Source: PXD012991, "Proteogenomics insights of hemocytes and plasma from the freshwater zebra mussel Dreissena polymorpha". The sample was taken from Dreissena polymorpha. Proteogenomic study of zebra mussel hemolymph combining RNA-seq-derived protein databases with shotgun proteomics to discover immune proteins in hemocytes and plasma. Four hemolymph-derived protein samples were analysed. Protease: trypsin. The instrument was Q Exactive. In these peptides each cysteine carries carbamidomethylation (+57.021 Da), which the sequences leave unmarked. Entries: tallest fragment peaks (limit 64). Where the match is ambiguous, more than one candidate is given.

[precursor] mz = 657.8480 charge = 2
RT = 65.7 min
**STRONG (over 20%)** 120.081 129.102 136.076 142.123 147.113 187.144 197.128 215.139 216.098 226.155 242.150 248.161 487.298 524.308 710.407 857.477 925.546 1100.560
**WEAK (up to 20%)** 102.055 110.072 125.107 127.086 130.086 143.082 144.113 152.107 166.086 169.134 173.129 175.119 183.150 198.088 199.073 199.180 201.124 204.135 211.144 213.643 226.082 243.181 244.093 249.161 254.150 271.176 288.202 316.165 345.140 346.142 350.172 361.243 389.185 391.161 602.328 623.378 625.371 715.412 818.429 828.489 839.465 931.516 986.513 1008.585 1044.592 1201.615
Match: LTNEFSVYLTK
Assignment confidence: very high, 99%
Formula: C61H95N13O19
Monoisotopic mass: 1313.6867 Da
Intensity explained: 45%
Protein match: Aspartate aminotransferase (DPMN_173417, A0A9D4E5F0)
Position in protein: 394-404
Taxon: Dreissena polymorpha
Neutral mass: 1313.681 Da
Identified fragments:
187.14,a2
710.41,y6
857.48,y7
120.08,imm(F)
524.31,y4
129.10,y1-H2O
215.14,b2
248.16,y2
197.13,b2-H2O
147.11,y1
136.08,imm(Y)
1100.56,y9
361.24,y3
986.51,y8
130.09,y1-NH3
623.38,y5
345.14,TNE internal
839.47,y7-H2O
350.17,SVY internal
102.06,imm(E)
1201.62,y10
391.16,NEF internal